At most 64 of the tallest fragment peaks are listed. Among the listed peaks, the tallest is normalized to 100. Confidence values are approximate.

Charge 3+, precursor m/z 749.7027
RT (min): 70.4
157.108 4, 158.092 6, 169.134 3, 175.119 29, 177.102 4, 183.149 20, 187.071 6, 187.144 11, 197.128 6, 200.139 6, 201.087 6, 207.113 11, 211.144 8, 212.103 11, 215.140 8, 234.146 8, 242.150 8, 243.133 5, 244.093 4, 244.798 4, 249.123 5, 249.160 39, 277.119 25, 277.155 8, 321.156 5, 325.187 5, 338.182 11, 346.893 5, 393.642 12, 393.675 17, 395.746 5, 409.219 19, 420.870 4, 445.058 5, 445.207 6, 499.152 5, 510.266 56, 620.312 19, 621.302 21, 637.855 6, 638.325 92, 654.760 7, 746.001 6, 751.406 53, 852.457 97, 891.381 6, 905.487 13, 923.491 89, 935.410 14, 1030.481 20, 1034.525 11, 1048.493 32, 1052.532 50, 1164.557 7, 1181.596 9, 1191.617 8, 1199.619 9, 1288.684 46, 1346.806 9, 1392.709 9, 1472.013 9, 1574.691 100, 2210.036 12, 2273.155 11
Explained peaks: 175.119 (y1), 338.182 (y2), 409.219 (y3), 510.266 (y4), 638.325 (y5), 751.406 (y6), 852.457 (y7), 923.491 (y8), 1052.532 (y9), 277.155 (b2), 935.410 (b10), 1048.493 (b11), 157.108 (y1-H2O), 158.092 (y1-NH3), 321.156 (y2-NH3), 620.312 (y5-H2O), 621.302 (y5-NH3), 905.487 (y8-H2O), 1034.525 (y9-H2O), 1181.596 (y10-H2O), 445.207 (b4-H2O), 1030.481 (b11-H2O), 249.160 (a2), 187.071 (internal GE), 187.144 (internal TL-CO), 197.128 (internal TL-H2O), 201.087 (internal EA), 215.140 (internal TL), 242.150 (internal LQ), 249.123 (internal FE-CO), 277.119 (internal FE)
Peptide call: YLGEEGTAGGLFEATLQTAYR (0.99)
PTMs: none
Molecular formula: C100H151N25O34
Calculated mass: 2246.0855 Da
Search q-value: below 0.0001

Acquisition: Sample from Schistosoma mansoni. The sample: material: esophageal fragment; time: adult, 45 days after mouse infection. Protease: trypsin.